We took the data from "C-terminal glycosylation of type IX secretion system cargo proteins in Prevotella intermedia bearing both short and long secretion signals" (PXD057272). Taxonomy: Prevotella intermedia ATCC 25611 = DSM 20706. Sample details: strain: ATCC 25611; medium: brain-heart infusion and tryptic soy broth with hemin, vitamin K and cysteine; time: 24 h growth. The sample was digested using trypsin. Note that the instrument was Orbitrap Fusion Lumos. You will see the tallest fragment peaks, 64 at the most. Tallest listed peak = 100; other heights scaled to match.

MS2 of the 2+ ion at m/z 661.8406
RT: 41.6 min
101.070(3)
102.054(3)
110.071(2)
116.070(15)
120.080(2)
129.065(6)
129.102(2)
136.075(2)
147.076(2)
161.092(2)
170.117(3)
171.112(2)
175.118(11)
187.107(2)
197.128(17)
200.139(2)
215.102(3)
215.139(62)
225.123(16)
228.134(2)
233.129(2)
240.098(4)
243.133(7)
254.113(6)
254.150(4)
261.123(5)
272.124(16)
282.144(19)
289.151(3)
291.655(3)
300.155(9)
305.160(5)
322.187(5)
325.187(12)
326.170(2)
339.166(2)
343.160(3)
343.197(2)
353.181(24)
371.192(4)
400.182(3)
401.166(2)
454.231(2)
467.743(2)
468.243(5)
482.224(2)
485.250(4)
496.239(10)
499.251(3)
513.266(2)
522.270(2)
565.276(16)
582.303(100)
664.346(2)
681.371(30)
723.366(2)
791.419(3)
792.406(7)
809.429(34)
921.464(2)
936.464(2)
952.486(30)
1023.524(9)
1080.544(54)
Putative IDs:
1. EIGAE[+14.0157]QVPYFR: 90%
Bonds covered: 9 of 10 | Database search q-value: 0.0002 | Neutral mass: 1321.667 Da | Order taken from the database: E1-I2
Fragment ions: 101.07 -> imm(Q), 102.05 -> a1+, 120.08 -> imm(F), 129.07 -> int(GA), 136.08 -> imm(Y), 171.11 -> int(IG), 175.12 -> y1+, 187.11 -> int(AE[+14.0157]-CO), 197.13 -> int(VP), 200.14 -> int(QV-CO), 215.10 -> int(AE[+14.0157]), 215.14 -> a2+, 225.12 -> b2-H2O+, 228.13 -> int(QV), 233.13 -> int(PY-CO), 243.13 -> b2+, 254.11 -> int(E[+14.0157]Q-H2O), 261.12 -> int(PY), 272.12 -> int(E[+14.0157]Q), 282.14 -> b3-H2O+, 300.16 -> b3+, 305.16 -> y2-NH3+, 322.19 -> y2+, 325.19 -> int(QVP), 343.16 -> int(AE[+14.0157]Q), 343.20 -> a4+, 353.18 -> b4-H2O+, 371.19 -> b4+, 400.18 -> int(GAE[+14.0157]Q), 467.74 -> y7-H2O++, 468.24 -> int(E[+14.0157]QVP), 485.25 -> y3+, 496.24 -> b5-H2O+, 565.28 -> y4-NH3+, 582.30 -> y4+, 664.35 -> y5-NH3+, 681.37 -> y5+, 723.37 -> b7-H2O+, 792.41 -> y6-NH3+, 809.43 -> y6+, 952.49 -> y7+, 1023.52 -> y8+, 1080.54 -> y9+